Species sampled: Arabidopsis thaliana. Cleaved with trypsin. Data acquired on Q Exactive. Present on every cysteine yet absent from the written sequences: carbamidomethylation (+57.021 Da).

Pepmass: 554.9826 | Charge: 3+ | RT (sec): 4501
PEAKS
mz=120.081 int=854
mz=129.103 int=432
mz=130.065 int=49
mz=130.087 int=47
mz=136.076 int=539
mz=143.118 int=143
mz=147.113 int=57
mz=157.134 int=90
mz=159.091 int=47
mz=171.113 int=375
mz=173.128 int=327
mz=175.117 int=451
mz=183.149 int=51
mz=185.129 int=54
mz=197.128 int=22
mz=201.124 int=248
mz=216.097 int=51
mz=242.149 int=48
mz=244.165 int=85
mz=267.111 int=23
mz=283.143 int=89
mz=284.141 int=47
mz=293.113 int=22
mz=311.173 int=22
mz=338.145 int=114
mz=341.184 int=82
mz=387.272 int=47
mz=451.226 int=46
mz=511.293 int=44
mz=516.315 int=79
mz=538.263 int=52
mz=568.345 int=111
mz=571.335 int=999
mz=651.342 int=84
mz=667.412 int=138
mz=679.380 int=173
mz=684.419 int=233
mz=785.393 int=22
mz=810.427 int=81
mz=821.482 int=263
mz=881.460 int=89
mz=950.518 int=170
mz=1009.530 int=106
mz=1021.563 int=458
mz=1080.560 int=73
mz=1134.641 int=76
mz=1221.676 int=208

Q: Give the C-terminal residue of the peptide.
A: That is arginine (R).

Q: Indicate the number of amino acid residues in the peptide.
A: It has 15 residues.

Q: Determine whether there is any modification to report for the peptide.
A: The answer is no.

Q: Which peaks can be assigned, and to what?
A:
y1 +R 175.117
y4 +PWL 571.335
y5 +I 684.419
y6 +H 821.482
y7 +E 950.518
y8 +A 1021.563
y9 +I 1134.641
y10 +S 1221.676
b2 +LG 171.113
b3 +A 242.149
b4-H2O 311.173
a2 143.118
IA-CO internal 157.134
SL-CO internal 173.128
IA internal 185.129
SL internal 201.124
GAS internal 216.097
EH internal 267.111
PW internal 284.141
AEH internal 338.145
IAEH internal 451.226
immonium W 159.091

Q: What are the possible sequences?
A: LGASLSIAEHIPWLR (confidence 99%)